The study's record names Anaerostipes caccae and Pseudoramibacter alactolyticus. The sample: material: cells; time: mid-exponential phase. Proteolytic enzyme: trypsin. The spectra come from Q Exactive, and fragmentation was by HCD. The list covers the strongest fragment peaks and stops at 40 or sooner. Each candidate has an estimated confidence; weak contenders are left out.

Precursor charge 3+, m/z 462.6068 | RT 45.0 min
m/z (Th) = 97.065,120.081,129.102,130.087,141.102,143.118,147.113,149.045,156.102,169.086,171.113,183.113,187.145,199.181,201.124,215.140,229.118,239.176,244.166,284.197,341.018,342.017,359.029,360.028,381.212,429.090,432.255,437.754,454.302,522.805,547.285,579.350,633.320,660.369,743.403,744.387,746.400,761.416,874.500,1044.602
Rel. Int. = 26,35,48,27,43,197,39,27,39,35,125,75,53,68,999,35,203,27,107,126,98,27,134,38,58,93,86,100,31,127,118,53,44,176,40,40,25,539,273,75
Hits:
1) DLIGIITIDREK | 99%
Modifications: none
Monoisotopic mass: 1384.7926 Da
Protein match: short-chain-enoyl-CoA hydratase (crt, E6MHW1)
Protein positions: 10-21
Precursor neutral mass: 1384.799 Da
Residues whose order the peaks leave open: D1-L2, G4-I5, R10-E11
What each peak is: 129.102 is y1-H2O+, 130.087 is y1-NH3+, 143.118 is int. IG-CO, 147.113 is y1+, 171.113 is int. IG, 187.145 is int. IT-CO, 201.124 is a2+, 215.140 is int. IT, 229.118 is b2+, 284.197 is int. LIG, 381.212 is y6++, 432.255 is y3+, 437.754 is y7++, 522.805 is y9++, 547.285 is y4+, 579.350 is y10++, 660.369 is y5+, 743.403 is y6-H2O+, 744.387 is y6-NH3+, 761.416 is y6+, 874.500 is y7+, 1044.602 is y9+